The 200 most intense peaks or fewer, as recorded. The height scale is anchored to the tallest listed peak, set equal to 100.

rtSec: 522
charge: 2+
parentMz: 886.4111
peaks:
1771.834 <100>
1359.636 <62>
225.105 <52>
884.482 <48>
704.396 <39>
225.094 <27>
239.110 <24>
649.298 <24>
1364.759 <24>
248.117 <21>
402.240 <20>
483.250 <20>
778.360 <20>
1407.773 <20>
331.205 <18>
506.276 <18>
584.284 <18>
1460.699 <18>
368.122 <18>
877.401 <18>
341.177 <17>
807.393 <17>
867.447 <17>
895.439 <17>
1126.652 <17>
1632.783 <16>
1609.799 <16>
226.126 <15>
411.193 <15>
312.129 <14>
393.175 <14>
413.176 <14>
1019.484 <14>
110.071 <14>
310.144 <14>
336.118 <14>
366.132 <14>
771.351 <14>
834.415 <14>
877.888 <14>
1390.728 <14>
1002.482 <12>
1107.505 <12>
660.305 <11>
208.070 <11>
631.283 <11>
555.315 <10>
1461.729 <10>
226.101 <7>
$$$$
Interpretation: SHSTPTAAAAVESC[Carbamidomethyl]APSK
How sure: probable
Close rivals: nothing close
Formula: C72H118N22O28S; Calculated monoisotopic mass: 1770.8207 Da; Precursor error: -7.3 ppm; Intensity explained: 30%; Cleavages seen: 7 of 17; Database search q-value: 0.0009; From protein: 3'(2'),5'-bisphosphate nucleotidase 1 (TcWFU_008025, A0ABR4Q243)
Annotated peaks: 110.071 imm(H), 225.094 b2, 312.129 b3, 341.177 int PTAA, 402.240 y4, 413.176 b4, 483.250 int PTAAAA, 631.283 y6-H2O, 649.298 y6, 877.401 y8, 877.888 parent-NH3^2, 895.439 b10, 1019.484 y10, 1359.636 y14, 1460.699 y15

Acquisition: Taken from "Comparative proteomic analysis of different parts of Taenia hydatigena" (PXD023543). The sample originates from Taenia hydatigena. The protease used was trypsin. Acquisition instrument: TripleTOF 5600.